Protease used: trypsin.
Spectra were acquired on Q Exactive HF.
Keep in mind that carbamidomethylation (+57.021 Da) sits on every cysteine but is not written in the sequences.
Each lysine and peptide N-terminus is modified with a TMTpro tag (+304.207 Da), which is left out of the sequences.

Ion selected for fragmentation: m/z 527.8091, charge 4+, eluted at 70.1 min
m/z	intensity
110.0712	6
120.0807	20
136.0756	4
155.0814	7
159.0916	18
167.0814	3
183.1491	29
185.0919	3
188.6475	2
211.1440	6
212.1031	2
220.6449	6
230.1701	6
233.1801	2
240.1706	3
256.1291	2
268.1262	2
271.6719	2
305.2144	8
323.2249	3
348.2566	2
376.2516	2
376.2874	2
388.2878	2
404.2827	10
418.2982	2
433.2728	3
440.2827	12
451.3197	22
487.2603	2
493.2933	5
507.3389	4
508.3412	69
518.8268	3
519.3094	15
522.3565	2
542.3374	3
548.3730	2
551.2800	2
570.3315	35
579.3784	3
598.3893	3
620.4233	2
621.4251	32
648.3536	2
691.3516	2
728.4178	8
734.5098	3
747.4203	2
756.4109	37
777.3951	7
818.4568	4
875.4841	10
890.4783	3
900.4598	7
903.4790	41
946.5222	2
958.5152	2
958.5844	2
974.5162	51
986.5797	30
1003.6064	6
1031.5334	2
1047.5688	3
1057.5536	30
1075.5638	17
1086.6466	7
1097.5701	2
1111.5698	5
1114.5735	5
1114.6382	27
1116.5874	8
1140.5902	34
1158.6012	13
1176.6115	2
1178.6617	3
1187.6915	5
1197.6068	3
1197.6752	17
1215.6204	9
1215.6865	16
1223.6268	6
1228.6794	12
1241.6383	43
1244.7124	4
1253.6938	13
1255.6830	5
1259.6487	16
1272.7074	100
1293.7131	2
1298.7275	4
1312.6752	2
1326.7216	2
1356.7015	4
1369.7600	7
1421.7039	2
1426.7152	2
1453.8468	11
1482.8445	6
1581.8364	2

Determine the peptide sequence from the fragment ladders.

The precursor appears at m/z 527.8091 with charge 4+; its neutral mass is 2107.207 Da.

y series from the C-terminal end, starting value H2O + H+ (19.018):
y1 451.3197: +432.3019 = K(+304.21)
y2 508.3412: +57.0215 = G
y3 621.4251: +113.0839 = L/I
y4 734.5098: +113.0847 = L/I
What remains between the final y ion and the whole peptide (MH+)? 1373.70 = an unread stretch

From a start of one proton (1.007), the b ions read from the N-terminal end:
b1 376.2516: +375.2443 = A with the terminal +304.21
b2 433.2728: +57.0212 = G
b3 570.3315: +137.0587 = H
b4 756.4109: +186.0794 = W
b5 903.4790: +147.0681 = F
b6 974.5162: +71.0372 = A
b7 1075.5638: +101.0476 = T
b8 1176.6115: +101.0477 = T

Given the precursor mass, the b ion at 1176.6115 and the y ion at 734.5098 break bonds that are 198.10 apart: possibly P + T

So far the sequence reads AGHWFATT{198.10}LLGK, with masses in place of the unread parts. L stands for leucine or isoleucine, which have the same mass.

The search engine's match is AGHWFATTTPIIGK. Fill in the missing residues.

198.10 = TP (calculated 198.100)
The peptide's calculated mass is 2107.208 Da.

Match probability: 99%
Assigned peaks:
H immonium: 110.0712
F immonium: 120.0807
W immonium: 159.0916
internal PI-CO: 183.1491
internal PI: 211.1440
tag ion: 305.2144
a1+: 348.2566
b1+: 376.2516
b2+: 433.2728
y1+: 451.3197
y2+: 508.3412
a3+: 542.3374
b3+: 570.3315
y3+: 621.4251
a4+: 728.4178
y4+: 734.5098
b4+: 756.4109
a5+: 875.4841
b5+: 903.4790
a6+: 946.5222
b6+: 974.5162
a7+: 1047.5688
b7-H2O+: 1057.5536
b7+: 1075.5638
b8-H2O+: 1158.6012
b8+: 1176.6115
b9-H2O+: 1259.6487
b10-H2O+: 1356.7015